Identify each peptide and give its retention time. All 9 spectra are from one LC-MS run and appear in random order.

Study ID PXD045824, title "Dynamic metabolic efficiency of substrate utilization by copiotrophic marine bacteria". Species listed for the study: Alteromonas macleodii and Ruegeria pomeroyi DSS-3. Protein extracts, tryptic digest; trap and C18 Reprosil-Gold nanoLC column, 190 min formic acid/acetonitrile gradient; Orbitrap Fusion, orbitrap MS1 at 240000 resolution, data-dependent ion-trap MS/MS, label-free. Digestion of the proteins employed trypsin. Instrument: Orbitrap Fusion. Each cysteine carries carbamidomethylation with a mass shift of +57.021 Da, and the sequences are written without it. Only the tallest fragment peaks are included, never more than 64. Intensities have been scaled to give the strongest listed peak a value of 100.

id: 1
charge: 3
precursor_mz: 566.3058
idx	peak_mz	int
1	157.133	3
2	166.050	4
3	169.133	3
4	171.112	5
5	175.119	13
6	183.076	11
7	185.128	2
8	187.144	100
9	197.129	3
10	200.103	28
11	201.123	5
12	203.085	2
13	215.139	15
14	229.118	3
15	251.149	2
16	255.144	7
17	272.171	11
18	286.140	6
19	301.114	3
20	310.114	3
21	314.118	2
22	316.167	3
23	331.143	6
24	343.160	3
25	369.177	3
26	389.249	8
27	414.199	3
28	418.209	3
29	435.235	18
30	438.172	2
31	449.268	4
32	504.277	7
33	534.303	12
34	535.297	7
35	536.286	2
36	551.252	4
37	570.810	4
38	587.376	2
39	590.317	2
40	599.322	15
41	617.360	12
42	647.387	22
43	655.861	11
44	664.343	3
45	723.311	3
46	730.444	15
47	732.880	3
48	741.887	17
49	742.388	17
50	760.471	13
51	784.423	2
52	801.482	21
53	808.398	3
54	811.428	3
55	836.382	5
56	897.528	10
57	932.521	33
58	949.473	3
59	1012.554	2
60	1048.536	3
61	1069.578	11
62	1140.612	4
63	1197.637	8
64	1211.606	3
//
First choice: TLGDLGAGDHLLVYPR (very strong)
Fragment assignments: y1 +R at 175.119 | y2 +P at 272.171 | y3 +Y at 435.235 | y4 +V at 534.303 | y5 +L at 647.387 | y6 +L at 760.471 | y7 +H at 897.528 | y7^2 at 449.268 | y8 +D at 1012.554 | y9 +G at 1069.578 | y9^2 at 535.297 | y10 +A at 1140.612 | y10^2 at 570.810 | y11 +G at 1197.637 | y11^2 at 599.322 | y12^2 +L at 655.861 | y14^2 +GD at 741.887 | b2 +TL at 215.139 | y2-NH3 at 255.144 | y3-NH3 at 418.209 | y11-H2O^2 at 590.317 | y14-H2O^2 at 732.880 | b2-H2O at 197.129 | b4-H2O at 369.177 | a2 at 187.144 | int LG at 171.112 | int DL-CO at 201.123 | int DL at 229.118 | int HL at 251.149 | int LGD at 286.140 | int GAGD at 301.114 | int GDH at 310.114 | int GDLG at 343.160 | y14^2 isotope at 742.388
tR = 98.0 min

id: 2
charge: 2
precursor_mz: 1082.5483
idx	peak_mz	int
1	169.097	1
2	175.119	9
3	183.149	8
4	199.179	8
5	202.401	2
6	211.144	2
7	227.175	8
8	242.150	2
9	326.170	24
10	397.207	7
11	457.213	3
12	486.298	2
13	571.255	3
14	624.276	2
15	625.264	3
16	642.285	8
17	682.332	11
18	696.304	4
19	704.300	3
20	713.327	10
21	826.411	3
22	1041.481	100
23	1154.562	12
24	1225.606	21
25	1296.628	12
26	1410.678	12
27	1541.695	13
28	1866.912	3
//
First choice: LIAPLDMNAAIPFDCLAYR (very strong)
Fragment assignments: y1 +R at 175.119 | y5 at 682.332 | y8 +PFD at 1041.481 | y9 +I at 1154.562 | y10 +A at 1225.606 | y11 +A at 1296.628 | y12 +N at 1410.678 | b2 +LI at 227.175 | a2 at 199.179 | int AP at 169.097 | int PL-CO at 183.149 | int PL at 211.144 | int PLD at 326.170 | int APLD at 397.207 | int PLDM at 457.213 | int PLDMN at 571.255
tR = 132.6 min

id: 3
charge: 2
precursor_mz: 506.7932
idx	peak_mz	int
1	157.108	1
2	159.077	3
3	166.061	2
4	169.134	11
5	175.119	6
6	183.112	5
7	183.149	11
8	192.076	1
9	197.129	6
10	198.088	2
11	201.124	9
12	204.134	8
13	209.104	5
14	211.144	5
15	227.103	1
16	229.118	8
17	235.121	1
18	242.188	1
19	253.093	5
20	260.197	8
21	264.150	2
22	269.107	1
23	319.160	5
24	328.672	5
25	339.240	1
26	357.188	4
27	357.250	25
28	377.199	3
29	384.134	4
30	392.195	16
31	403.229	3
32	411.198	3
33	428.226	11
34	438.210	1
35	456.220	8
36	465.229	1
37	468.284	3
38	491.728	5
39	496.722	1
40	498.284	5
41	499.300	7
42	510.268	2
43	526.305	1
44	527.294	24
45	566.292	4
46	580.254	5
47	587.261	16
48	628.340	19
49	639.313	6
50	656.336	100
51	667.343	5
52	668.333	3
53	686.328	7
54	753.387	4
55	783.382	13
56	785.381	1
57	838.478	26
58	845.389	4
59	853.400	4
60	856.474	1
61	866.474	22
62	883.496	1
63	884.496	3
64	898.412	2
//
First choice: RAEAVEPLK (very strong)
Fragment assignments: y2 +LK at 260.197 | y3 +P at 357.250 | y8 at 856.474 | b3 +RAE at 357.188 | b4 +A at 428.226 | b5 +V at 527.294 | b5^2 at 264.150 | b6 +E at 656.336 | b6^2 at 328.672 | b7 +P at 753.387 | b7^2 at 377.199 | b8 +L at 866.474 | y2-H2O at 242.188 | y3-H2O at 339.240 | y4-H2O at 468.284 | b4-NH3 at 411.198 | b5-NH3 at 510.268 | b6-NH3 at 639.313 | a5 at 499.300 | a6 at 628.340 | a8 at 838.478 | prec-NH3^2 at 498.284 | int PL-CO at 183.149 | int PL at 211.144 | int EP at 227.103
Probable second peptide in the scan: IDPVMHDGK, charge 2, m/z 506.25; its peaks: y2 at 204.134 | b2 at 229.118 | y3 at 319.160 | y4 at 456.220 | y5 at 587.261 | y6 at 686.328 | y7 at 783.382 | y8 at 898.412
tR = 39.2 min

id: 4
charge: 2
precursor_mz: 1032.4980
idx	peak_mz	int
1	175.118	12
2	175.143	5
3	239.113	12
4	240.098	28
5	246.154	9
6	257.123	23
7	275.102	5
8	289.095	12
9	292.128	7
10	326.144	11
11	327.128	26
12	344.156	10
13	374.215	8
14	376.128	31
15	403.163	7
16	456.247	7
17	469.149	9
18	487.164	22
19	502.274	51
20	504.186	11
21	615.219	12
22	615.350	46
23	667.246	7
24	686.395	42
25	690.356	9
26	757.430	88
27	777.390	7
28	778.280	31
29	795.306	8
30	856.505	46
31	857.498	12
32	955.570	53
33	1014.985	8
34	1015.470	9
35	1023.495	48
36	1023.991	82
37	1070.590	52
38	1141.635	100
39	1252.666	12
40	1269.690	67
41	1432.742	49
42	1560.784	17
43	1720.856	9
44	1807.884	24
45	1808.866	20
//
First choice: QQSCQYQADVVAAIQQAR (very strong)
Fragment assignments: y1 +R at 175.118 | y2 +A at 246.154 | y3 +Q at 374.215 | y4 +Q at 502.274 | y5 +I at 615.350 | y6 +A at 686.395 | y7 +A at 757.430 | y8 +V at 856.505 | y9 +V at 955.570 | y10 +D at 1070.590 | y11 +A at 1141.635 | y12 +Q at 1269.690 | y13 +Y at 1432.742 | y14 +Q at 1560.784 | y15 +C at 1720.856 | y16 +S at 1807.884 | b2 +QQ at 257.123 | b3 +S at 344.156 | b4 +C at 504.186 | b6 +QY at 795.306 | y12-NH3 at 1252.666 | b2-H2O at 239.113 | b2-NH3 at 240.098 | b3-H2O at 326.144 | b3-NH3 at 327.128 | b4-NH3 at 487.164 | b5-NH3 at 615.219 | b6-NH3 at 778.280 | prec-H2O^2 at 1023.495 | prec-NH3^2 at 1023.991 | int CQ at 289.095 | int QY at 292.128 | int QSC at 376.128
tR = 98.0 min

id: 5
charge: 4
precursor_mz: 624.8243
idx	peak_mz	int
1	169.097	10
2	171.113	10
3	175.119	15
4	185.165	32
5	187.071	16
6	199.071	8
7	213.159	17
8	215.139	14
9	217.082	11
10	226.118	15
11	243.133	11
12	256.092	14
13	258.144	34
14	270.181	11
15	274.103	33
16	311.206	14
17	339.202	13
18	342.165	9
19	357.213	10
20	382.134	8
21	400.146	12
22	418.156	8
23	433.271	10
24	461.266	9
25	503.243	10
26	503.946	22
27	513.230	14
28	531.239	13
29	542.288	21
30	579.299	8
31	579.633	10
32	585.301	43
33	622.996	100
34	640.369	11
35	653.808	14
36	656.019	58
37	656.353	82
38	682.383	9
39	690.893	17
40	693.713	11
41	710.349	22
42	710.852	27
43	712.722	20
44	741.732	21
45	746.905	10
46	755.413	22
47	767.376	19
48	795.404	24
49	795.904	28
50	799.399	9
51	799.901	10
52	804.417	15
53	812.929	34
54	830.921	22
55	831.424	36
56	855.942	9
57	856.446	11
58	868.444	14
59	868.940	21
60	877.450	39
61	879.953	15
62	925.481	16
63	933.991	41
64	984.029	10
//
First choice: SGESGLVLEDETGNSRPLGGRPLR (very strong)
Fragment assignments: y1 +R at 175.119 | y8^2 at 433.271 | y12^2 at 640.369 | y13^2 +T at 690.893 | y14^2 +E at 755.413 | y14^3 at 503.946 | y15^2 +D at 812.929 | y15^3 at 542.288 | y16^2 +E at 877.450 | y16^3 at 585.301 | y17^2 +L at 933.991 | y17^3 at 622.996 | y18^3 +V at 656.019 | y19^3 +L at 693.713 | y20^3 +G at 712.722 | y21^3 +S at 741.732 | b3 +SGE at 274.103 | b5 +SG at 418.156 | b6 +L at 531.239 | y13-NH3^2 at 682.383 | y14-NH3^2 at 746.905 | y15-NH3^2 at 804.417 | y16-H2O^2 at 868.444 | y16-NH3^2 at 868.940 | y17-NH3^2 at 925.481 | b3-H2O at 256.092 | b5-H2O at 400.146 | b6-H2O at 513.230 | a6 at 503.243 | int GL at 171.113 | int LV-CO at 185.165 | int GE at 187.071 | int ES-H2O at 199.071 | int LV at 213.159 | int LE-CO at 215.139 | int ES at 217.082 | int LE at 243.133 | int SGL at 258.144 | int GLV at 270.181 | int SGLV at 357.213 | y18^3 isotope at 656.353
tR = 77.4 min

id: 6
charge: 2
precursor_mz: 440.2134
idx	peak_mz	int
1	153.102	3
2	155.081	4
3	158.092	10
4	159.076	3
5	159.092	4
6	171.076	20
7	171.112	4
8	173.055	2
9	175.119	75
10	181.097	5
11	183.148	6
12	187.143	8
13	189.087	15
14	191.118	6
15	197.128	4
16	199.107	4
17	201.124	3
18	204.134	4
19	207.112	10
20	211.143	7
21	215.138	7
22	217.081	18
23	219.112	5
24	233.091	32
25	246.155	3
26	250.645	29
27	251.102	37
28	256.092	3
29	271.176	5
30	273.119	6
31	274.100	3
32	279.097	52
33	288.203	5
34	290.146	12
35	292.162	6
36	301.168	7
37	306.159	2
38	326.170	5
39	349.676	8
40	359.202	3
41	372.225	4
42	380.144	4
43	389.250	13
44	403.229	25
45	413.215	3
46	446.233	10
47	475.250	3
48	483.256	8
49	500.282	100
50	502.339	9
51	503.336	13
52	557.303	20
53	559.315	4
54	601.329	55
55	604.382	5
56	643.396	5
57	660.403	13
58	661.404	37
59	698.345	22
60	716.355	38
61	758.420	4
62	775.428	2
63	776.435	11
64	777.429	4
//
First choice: YDTPLDR (very strong)
Fragment assignments: y1 +R at 175.119 | y2 +D at 290.146 | y3 +L at 403.229 | y4 +P at 500.282 | y4^2 at 250.645 | y5 +T at 601.329 | y5^2 at 301.168 | y6 +D at 716.355 | b2 +YD at 279.097 | b3 +T at 380.144 | y1-NH3 at 158.092 | y2-NH3 at 273.119 | y4-NH3 at 483.256 | y5-H2O^2 at 292.162 | y6-H2O at 698.345 | y6-H2O^2 at 349.676 | a2 at 251.102 | int TP-CO at 171.112 | int TP-H2O at 181.097 | int PL-CO at 183.148 | int DT-CO at 189.087 | int TP at 199.107 | int PL at 211.143 | int DT at 217.081 | int PLD at 326.170
tR = 54.0 min

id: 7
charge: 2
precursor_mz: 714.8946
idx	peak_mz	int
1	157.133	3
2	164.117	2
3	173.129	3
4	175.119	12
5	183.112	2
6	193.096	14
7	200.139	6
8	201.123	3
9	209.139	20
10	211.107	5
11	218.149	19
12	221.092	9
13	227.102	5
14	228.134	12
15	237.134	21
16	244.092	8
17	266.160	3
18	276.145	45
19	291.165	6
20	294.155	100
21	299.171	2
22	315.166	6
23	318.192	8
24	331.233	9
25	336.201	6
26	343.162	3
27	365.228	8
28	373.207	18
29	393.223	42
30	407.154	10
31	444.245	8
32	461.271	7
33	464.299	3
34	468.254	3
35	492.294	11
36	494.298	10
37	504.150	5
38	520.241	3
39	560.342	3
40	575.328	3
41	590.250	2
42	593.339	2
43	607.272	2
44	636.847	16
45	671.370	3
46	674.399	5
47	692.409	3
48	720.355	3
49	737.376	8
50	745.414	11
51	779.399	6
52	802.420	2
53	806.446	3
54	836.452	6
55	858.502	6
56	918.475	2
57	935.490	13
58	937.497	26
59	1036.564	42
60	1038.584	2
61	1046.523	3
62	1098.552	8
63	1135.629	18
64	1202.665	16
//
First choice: GVHVVTVNEYLAK (very strong)
Fragment assignments: y2 +AK at 218.149 | y3 +L at 331.233 | y4 +Y at 494.298 | y6 +NE at 737.376 | y7 +V at 836.452 | y8 +T at 937.497 | y9 +V at 1036.564 | y10 +V at 1135.629 | y11^2 +H at 636.847 | b3 +GVH at 294.155 | b4 +V at 393.223 | b5 +V at 492.294 | b6 +T at 593.339 | b7 +V at 692.409 | b8 +N at 806.446 | b9 +E at 935.490 | b9^2 at 468.254 | b10 +Y at 1098.552 | y2-H2O at 200.139 | y2-NH3 at 201.123 | y6-NH3 at 720.355 | b3-H2O at 276.145 | b6-H2O at 575.328 | b7-H2O at 674.399 | b9-NH3 at 918.475 | a3 at 266.160 | a4 at 365.228 | a5 at 464.299 | int VH-CO at 209.139 | int VH at 237.134 | int NE at 244.092 | int VHV at 336.201 | int VNE at 343.162 | int NEY at 407.154 | int NEYL at 520.241
Probable second peptide in the scan: VQSGTVLGQVGISGK, charge 2, m/z 715.40; its peaks: b2 at 228.134 | y3 at 291.165 | b3 at 315.166 | y5 at 461.271 | y6 at 560.342 | y8 at 745.414 | y9 at 858.502 | y13 at 1202.665
tR = 77.1 min

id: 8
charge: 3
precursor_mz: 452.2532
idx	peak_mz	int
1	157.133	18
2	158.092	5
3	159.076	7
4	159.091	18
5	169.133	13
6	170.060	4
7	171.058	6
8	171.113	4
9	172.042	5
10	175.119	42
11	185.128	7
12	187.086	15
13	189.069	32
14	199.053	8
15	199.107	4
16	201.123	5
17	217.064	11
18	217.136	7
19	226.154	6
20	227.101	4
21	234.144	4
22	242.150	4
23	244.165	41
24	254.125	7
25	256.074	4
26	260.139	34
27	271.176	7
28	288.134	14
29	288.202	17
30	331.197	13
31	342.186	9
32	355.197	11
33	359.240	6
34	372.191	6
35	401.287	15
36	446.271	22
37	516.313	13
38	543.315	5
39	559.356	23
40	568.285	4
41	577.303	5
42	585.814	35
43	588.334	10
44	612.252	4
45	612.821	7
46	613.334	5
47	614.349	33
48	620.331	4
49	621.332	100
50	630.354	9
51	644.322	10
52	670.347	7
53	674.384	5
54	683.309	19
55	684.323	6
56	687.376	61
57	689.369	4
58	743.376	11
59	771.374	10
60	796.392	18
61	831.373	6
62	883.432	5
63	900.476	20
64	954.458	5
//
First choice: IANRPEDISAIR (very strong)
Fragment assignments: y1 +R at 175.119 | y2 +I at 288.202 | y3 +A at 359.240 | y4 +S at 446.271 | y5 +I at 559.356 | y6 +D at 674.384 | y8 +PE at 900.476 | y10^2 +NR at 585.814 | y11^2 +A at 621.332 | b2 +IA at 185.128 | b7 at 796.392 | y1-NH3 at 158.092 | y10-NH3^2 at 577.303 | y11-NH3^2 at 612.821 | a2 at 157.133 | a3 at 271.176 | int ANR at 342.186
tR = 59.0 min

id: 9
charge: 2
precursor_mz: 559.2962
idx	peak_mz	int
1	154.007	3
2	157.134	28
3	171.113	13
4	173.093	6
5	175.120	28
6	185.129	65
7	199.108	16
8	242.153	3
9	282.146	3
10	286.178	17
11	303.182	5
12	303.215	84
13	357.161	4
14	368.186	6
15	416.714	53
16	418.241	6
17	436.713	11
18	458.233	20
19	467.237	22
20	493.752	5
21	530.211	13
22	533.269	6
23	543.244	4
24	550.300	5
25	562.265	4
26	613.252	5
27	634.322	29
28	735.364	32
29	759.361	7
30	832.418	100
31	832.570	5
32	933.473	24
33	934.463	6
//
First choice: LATPTTDDKR (very strong)
Fragment assignments: y1 +R at 175.120 | y2 +K at 303.215 | y3 +D at 418.241 | y4 +D at 533.269 | y5 +T at 634.322 | y6 +T at 735.364 | y6^2 at 368.186 | y7 +P at 832.418 | y7^2 at 416.714 | y8 +T at 933.473 | y8^2 at 467.237 | b2 +LA at 185.129 | b3 +T at 286.178 | y8-H2O^2 at 458.233 | y9-H2O^2 at 493.752 | a2 at 157.134 | int TP-CO at 171.113 | int AT at 173.093 | int TP at 199.108 | int PTTDD at 530.211
tR = 33.6 min